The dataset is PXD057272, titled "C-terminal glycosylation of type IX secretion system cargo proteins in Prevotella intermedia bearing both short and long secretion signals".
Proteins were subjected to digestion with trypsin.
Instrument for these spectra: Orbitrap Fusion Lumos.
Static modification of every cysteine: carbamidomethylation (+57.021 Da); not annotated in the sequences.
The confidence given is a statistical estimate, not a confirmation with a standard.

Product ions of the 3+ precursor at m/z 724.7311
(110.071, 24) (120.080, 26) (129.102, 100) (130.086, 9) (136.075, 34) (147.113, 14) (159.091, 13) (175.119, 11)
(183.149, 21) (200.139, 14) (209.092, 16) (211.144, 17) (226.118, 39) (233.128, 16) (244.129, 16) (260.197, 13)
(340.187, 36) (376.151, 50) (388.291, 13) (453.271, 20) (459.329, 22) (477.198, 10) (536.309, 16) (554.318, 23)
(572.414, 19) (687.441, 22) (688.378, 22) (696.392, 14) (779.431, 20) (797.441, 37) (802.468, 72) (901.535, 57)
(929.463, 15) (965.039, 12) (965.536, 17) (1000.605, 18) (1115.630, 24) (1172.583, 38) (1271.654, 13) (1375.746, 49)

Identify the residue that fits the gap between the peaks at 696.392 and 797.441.
The distance between the peaks is 101.049, which fits the residue mass of threonine (T), 101.048.

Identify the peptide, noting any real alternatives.
DKPLELTPYDVVDDIAKLK
Confidence in the match: very high

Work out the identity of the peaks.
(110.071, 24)[unknown] (120.080, 26)[unknown] (129.102, 100)[y1-H2O] (130.086, 9)[y1-NH3] (136.075, 34)[immonium Y] (147.113, 14)[y1] (159.091, 13)[unknown] (175.119, 11)[unknown]
(183.149, 21)[int(PL-CO)] (200.139, 14)[int(AK)] (209.092, 16)[unknown] (211.144, 17)[int(PL)] (226.118, 39)[b2-H2O] (233.128, 16)[unknown] (244.129, 16)[b2] (260.197, 13)[y2]
(340.187, 36)[b6-NH3++] (376.151, 50)[int(PYD)] (388.291, 13)[y3] (453.271, 20)[int(PLEL)] (459.329, 22)[y4] (477.198, 10)[int(TPYD)] (536.309, 16)[unknown] (554.318, 23)[int(PLELT)]
(572.414, 19)[y5] (687.441, 22)[y6] (688.378, 22)[y12++] (696.392, 14)[b6] (779.431, 20)[b7-H2O] (797.441, 37)[b7] (802.468, 72)[y7] (901.535, 57)[y8]
(929.463, 15)[unknown] (965.039, 12)[y17++] (965.536, 17)[y17++ isotope] (1000.605, 18)[y9] (1115.630, 24)[y10] (1172.583, 38)[b10] (1271.654, 13)[b11] (1375.746, 49)[y12]